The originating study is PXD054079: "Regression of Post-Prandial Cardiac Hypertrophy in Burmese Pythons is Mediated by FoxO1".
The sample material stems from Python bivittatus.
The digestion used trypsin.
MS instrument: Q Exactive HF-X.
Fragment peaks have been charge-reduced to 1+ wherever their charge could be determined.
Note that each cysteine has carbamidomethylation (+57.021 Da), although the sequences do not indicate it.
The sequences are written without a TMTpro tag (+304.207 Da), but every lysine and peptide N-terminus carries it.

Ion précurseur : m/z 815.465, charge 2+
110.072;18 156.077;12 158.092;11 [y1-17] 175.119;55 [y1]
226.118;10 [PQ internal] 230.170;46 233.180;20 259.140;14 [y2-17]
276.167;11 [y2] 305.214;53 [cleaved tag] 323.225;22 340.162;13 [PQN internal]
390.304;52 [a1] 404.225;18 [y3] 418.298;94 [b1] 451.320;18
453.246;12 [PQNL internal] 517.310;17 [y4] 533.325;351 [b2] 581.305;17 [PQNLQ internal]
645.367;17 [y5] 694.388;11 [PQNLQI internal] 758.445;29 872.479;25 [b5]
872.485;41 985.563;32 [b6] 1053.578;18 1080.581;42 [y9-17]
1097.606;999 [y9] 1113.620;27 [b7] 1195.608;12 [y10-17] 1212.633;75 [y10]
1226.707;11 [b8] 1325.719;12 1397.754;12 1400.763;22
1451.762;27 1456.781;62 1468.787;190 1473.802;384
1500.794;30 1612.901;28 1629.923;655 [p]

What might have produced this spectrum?
1. IDPQNLQIQTR (almost certain, 99%)

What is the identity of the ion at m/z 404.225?
The peak at m/z 404.225 belongs to y3, i.e. the last 3 residues (QTR), charge 1+.

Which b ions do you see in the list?
b1, b2, b5, b6, b7 and b8.